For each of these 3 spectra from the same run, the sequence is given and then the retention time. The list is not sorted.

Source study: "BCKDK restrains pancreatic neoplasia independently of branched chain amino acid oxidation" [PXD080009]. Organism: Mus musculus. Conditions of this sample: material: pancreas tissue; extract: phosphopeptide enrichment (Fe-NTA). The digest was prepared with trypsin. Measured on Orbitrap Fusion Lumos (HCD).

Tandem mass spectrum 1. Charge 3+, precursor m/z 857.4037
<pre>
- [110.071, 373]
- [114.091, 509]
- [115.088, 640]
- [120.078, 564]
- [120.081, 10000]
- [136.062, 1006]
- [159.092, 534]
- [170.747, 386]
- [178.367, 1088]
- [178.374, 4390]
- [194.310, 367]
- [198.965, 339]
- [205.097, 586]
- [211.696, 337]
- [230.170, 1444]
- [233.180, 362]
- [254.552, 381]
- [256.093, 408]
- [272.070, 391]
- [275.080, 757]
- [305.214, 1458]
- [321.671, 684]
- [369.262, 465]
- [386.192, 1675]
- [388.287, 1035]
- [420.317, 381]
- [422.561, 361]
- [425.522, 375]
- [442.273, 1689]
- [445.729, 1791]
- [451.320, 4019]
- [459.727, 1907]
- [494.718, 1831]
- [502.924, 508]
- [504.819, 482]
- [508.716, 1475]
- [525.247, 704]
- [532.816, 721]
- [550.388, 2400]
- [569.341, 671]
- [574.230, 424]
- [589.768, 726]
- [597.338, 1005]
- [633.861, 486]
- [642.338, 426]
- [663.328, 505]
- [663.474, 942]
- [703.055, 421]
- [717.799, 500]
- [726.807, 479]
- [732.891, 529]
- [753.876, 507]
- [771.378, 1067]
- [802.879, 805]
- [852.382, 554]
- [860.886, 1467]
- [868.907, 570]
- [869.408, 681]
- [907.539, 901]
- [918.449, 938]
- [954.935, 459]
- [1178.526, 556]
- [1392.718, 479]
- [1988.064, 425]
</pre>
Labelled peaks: 110.07 -> H immonium, 120.08 -> F immonium, 275.08 -> int(C[Carbamidomethyl]N), 305.21 -> tag ion, 321.67 -> b(3)-98^2, 386.19 -> b(4)-98^2, 442.27 -> b(1), 451.32 -> y(1), 459.73 -> b(5)-98^2, 508.72 -> b(5)^2, 525.25 -> b(6)-98^2, 550.39 -> y(2), 574.23 -> b(6)^2, 589.77 -> b(7)-98^2, 642.34 -> b(3)-98, 663.47 -> y(3), 726.81 -> b(9)-98^2, 771.38 -> b(4)-98, 907.54 -> y(5), 918.45 -> b(5)-98, 1178.53 -> b(7)-98
Sequences that fit:
* [TMTpro]-HMS[Phospho]EFMEC[Carbamidomethyl]NLDELVK[TMTpro] (confidence 99%)
Eluted at 151.5 min

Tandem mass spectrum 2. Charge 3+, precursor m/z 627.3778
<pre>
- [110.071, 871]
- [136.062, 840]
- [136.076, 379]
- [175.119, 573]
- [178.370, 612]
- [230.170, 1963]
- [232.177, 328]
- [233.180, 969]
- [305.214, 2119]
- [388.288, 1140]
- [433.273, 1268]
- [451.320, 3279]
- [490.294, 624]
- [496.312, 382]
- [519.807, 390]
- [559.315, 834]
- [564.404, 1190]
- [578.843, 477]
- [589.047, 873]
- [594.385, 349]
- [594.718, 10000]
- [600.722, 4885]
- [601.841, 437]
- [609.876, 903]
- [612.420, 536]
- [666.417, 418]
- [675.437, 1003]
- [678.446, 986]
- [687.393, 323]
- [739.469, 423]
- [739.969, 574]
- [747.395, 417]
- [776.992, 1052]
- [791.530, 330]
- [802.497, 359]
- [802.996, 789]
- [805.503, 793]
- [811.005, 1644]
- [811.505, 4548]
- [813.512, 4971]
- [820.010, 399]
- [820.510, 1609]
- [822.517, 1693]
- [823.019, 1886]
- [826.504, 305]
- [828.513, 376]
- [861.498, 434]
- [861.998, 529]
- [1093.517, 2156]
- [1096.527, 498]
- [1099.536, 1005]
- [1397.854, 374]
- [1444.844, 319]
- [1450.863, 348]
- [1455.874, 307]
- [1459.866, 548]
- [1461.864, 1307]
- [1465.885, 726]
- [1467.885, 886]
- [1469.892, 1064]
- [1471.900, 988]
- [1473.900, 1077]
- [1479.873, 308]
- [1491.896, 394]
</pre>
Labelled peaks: 305.21 -> tag ion, 433.27 -> b(1), 451.32 -> y(1), 490.29 -> b(2), 496.31 -> b(4)-98^2, 559.32 -> b(3)-98, 564.40 -> y(2), 594.72 -> parent-98^3, 601.84 -> b(5)^2, 609.88 -> b(6)-98^2, 612.42 -> y(5)^2, 666.42 -> b(7)-98^2, 675.44 -> y(7)-98^2, 678.45 -> y(3), 791.53 -> y(4)
Sequences that fit:
* [TMTpro]-QGS[Phospho]K[TMTpro]LNLK[TMTpro] (confidence 99%)
Eluted at 79.9 min

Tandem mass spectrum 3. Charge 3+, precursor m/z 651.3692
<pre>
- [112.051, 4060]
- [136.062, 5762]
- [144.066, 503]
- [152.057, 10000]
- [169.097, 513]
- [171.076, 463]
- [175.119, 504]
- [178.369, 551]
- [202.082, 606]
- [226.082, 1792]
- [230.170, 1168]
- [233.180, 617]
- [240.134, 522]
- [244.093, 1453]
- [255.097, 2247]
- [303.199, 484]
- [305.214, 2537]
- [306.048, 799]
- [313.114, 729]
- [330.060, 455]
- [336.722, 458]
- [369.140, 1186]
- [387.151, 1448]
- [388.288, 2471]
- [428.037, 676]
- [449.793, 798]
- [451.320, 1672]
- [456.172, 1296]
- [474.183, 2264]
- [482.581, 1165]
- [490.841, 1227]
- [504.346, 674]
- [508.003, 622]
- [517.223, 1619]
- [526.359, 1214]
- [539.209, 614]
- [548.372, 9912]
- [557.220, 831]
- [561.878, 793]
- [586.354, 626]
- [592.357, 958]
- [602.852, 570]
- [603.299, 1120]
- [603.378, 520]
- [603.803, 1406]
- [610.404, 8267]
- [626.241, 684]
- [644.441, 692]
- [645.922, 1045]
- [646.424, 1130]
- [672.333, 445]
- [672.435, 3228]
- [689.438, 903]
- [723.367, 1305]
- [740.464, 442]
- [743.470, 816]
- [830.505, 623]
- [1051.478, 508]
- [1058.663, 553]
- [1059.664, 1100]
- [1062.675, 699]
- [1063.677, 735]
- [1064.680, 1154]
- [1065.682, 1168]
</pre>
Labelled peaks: 144.07 -> b(1), 240.13 -> int(APA), 255.10 -> b(2)-18, 305.21 -> tag ion, 369.14 -> b(3)-18, 387.15 -> b(3), 451.32 -> y(1), 456.17 -> b(4)-18, 474.18 -> b(4), 490.84 -> y(3)^2, 526.36 -> y(4)^2, 548.37 -> y(2), 557.22 -> b(5)-18, 561.88 -> y(5)^2, 610.40 -> y(6)^2, 645.92 -> y(7)^2, 646.42 -> y(7)^2 iso1, 672.44 -> int(PAAK[TMTpro]), 689.44 -> y(8)^2
Sequences that fit:
* [Acetyl]-TENSTSAPAAK[TMTpro]PK[TMTpro] (confidence 99%)
Eluted at 50.7 min